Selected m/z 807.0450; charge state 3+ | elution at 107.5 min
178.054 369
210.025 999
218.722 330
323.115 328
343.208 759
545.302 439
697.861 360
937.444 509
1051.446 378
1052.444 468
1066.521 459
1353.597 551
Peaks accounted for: 343.208 (y3 +PAR); 545.302 (y5 +TT); 937.444 (y8 +YND); 1052.444 (y9 +D); 1353.597 (y12 +PGF); 1066.521 (b9)
Peptide: FLKSDFAEQPGFDYNDTTPAR [0.90]
Molecular formula: C109H155N27O36
Mass error: +0.2 ppm
Bonds covered: 5 of 20
Protein: Dihydrolipoamide acetyltransferaselike protein (LtaPh_2105601, A0A640KEZ3)
Position in protein: 306-326
Species: Leishmania tarentolae
Precursor neutral mass: 2418.113 Da
Stretches of unproven order: F1-Q9, P10-F12, Y14-D16, P19-R21

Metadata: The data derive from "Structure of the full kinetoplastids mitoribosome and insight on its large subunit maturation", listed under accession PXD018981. The study covers Leishmania tarentolae and Trypanosoma cruzi cruzi. Enzymatic digestion was performed using trypsin. MS used: Q Exactive.